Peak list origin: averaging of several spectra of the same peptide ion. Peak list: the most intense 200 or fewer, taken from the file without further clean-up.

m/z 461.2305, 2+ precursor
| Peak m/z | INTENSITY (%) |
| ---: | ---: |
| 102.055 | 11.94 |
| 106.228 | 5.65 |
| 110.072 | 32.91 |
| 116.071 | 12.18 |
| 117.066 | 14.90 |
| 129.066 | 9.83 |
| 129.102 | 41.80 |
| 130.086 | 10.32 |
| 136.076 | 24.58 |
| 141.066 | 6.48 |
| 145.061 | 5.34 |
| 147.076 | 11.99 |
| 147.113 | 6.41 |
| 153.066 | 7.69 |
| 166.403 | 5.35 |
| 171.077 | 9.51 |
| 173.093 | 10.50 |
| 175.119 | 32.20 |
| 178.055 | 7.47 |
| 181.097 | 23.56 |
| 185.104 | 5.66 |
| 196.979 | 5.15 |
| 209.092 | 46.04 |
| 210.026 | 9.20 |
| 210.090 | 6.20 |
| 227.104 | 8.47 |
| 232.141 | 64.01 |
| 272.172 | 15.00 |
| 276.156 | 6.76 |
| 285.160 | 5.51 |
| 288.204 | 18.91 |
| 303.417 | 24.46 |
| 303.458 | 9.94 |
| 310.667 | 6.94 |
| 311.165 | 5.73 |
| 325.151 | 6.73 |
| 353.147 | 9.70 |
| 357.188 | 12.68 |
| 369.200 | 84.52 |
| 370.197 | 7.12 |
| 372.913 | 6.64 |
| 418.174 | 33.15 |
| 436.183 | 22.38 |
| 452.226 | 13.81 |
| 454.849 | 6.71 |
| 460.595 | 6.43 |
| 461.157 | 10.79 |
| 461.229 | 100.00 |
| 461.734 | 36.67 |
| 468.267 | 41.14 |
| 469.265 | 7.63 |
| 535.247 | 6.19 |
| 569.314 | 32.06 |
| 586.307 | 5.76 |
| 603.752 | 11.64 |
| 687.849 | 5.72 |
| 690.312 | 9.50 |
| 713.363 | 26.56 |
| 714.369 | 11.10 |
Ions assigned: y1 +R 175.119, y2 +G 232.141, y3 +H 369.200, y4 +V 468.267, y5 +T 569.314, y5^2 285.160, y7 +GS 713.363, y7^2 357.188, b2 +Q[Gln->pyro-Glu]P 209.092, b4 +GS 353.147, b7 +TVH 690.312, y5-H2O^2 276.156, b5-H2O 436.183, b6-H2O 535.247, a2 181.097, a4 325.151, parent-H2O^2 452.226, parent^2 461.229, GS-CO internal 117.066, GS internal 145.061, imm. H 110.072, y3 iso1 370.197, parent^2 iso1 461.734, y4 iso1 469.265, y7 iso1 714.369
Rank 1: Q[Gln->pyro-Glu]PGSTVHGR (very strong)
PTMs: cyclisation to pyroglutamate on Q1 | Elemental formula: C38H60N14O13 | Monoisotopic mass: 920.4464 Da

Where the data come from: Source organism: Escherichia coli. Fragmentation was done with HCD.